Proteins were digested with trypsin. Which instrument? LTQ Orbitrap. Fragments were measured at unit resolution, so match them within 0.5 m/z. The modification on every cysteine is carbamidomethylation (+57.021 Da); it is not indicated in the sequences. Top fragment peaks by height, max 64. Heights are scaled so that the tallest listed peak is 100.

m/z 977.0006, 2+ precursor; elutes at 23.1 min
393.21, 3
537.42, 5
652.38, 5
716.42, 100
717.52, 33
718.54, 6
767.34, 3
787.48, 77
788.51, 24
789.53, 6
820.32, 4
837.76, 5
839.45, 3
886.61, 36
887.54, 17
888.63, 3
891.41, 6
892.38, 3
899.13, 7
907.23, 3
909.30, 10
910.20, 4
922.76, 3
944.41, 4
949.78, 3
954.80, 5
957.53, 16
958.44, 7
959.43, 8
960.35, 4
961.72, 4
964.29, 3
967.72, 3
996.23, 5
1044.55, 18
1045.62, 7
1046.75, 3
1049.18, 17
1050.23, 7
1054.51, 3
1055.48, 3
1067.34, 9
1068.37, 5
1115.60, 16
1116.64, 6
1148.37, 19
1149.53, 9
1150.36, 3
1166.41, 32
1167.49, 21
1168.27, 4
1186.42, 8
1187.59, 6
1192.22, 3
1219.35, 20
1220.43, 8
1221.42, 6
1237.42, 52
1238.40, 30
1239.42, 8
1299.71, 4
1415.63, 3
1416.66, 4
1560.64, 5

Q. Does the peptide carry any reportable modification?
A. Yes. Mods: oxidation on M17.

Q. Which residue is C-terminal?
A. R (arginine).

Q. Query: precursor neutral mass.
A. It is 1951.987 Da, since (m/z − 1.00728) × 2 gives that value.

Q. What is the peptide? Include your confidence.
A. YATCSALAASAVAPLLM[Oxidation]AR
Confidence in the match: 99%
Also possible: -

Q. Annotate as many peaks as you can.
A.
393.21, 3 y3
537.42, 5 unassigned
652.38, 5 unassigned
716.42, 100 y6
717.52, 33 y6 isotope
718.54, 6 unassigned
767.34, 3 b7
787.48, 77 y7
788.51, 24 y7 isotope
789.53, 6 unassigned
820.32, 4 b8-H2O
837.76, 5 unassigned
839.45, 3 unassigned
886.61, 36 y8
887.54, 17 y8 isotope
888.63, 3 unassigned
891.41, 6 b9-H2O
892.38, 3 b9-H2O isotope
899.13, 7 unassigned
907.23, 3 unassigned
909.30, 10 b9
910.20, 4 b9 isotope
922.76, 3 unassigned
944.41, 4 unassigned
949.78, 3 unassigned
954.80, 5 unassigned
957.53, 16 y9
958.44, 7 y9 isotope
959.43, 8 unassigned
960.35, 4 unassigned
961.72, 4 unassigned
964.29, 3 unassigned
967.72, 3 unassigned
996.23, 5 b10
1044.55, 18 y10
1045.62, 7 y10 isotope
1046.75, 3 unassigned
1049.18, 17 unassigned
1050.23, 7 unassigned
1054.51, 3 unassigned
1055.48, 3 unassigned
1067.34, 9 b11
1068.37, 5 b11 isotope
1115.60, 16 y11
1116.64, 6 y11 isotope
1148.37, 19 b12-H2O
1149.53, 9 b12-H2O isotope
1150.36, 3 unassigned
1166.41, 32 b12
1167.49, 21 b12 isotope
1168.27, 4 unassigned
1186.42, 8 unassigned
1187.59, 6 unassigned
1192.22, 3 unassigned
1219.35, 20 b13-H2O
1220.43, 8 b13-H2O isotope
1221.42, 6 unassigned
1237.42, 52 b13
1238.40, 30 b13 isotope
1239.42, 8 unassigned
1299.71, 4 y13
1415.63, 3 unassigned
1416.66, 4 unassigned
1560.64, 5 b16